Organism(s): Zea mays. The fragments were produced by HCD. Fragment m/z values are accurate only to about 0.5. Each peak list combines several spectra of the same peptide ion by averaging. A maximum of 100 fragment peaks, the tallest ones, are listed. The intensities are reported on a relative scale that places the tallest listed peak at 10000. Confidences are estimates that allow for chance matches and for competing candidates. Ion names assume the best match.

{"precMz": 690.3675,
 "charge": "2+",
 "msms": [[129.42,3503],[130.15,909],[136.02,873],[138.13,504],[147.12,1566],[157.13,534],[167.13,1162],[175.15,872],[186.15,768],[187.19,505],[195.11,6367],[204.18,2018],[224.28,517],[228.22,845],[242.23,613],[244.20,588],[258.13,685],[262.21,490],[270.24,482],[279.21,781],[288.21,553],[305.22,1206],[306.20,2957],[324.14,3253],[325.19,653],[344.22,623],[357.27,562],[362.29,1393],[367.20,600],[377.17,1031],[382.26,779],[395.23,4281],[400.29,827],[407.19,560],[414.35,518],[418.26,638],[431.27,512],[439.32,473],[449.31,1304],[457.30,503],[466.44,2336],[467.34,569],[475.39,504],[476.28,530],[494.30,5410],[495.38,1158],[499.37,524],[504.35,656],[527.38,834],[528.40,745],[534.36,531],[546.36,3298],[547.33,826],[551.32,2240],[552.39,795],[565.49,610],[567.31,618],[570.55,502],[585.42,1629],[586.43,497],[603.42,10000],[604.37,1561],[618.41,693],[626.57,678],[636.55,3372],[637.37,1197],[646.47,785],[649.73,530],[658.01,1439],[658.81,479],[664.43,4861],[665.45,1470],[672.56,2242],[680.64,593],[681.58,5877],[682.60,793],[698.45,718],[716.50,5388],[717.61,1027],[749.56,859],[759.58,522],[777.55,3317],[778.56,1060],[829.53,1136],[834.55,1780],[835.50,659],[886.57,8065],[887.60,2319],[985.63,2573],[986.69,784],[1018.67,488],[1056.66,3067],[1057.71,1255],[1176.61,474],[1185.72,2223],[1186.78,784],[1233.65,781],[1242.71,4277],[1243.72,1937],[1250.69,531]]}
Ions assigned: 147.12: y1+, 204.18: y2+, 305.22: y3+, 362.29: y4+, 449.31: y5+, 546.36: y6+, 603.42: y7+, 716.50: y8+, 829.53: y9+, 886.57: y10+, 985.63: y11+, 1056.66: y12+, 1185.72: y13+, 1242.71: y14+, 195.11: b2+, 324.14: b3+, 395.23: b4+, 494.30: b5+, 551.32: b6+, 664.43: b7+, 777.55: b8+, 834.55: b9+, 1018.67: b11+, 1176.61: b13+, 1233.65: b14+, 130.15: y1-NH3+, 186.15: y2-H2O+, 288.21: y3-NH3+, 344.22: y4-H2O+, 431.27: y5-H2O+, 698.45: y8-H2O+, 306.20: b3-H2O+, 377.17: b4-H2O+, 476.28: b5-H2O+, 646.47: b7-H2O+, 759.58: b8-H2O+, 167.13: a2+, 367.20: a4+, 466.44: b10++ or a5+, 681.58: parent-H2O++, 495.38: b5+ 13C, 547.33: y6+ 13C, 552.39: b6+ 13C, 604.37: y7+ 13C, 665.45: b7+ 13C, 717.61: y8+ 13C, 778.56: b8+ 13C, 835.50: b9+ 13C, 887.60: y10+ 13C, 986.69: y11+ 13C, 1057.71: y12+ 13C, 1186.78: y13+ 13C, 1243.72: y14+ 13C
Sequence: HGEAVGIIGPSGTGK (prob. 99%)
Modified residues: none | Bonds covered: 14 of 14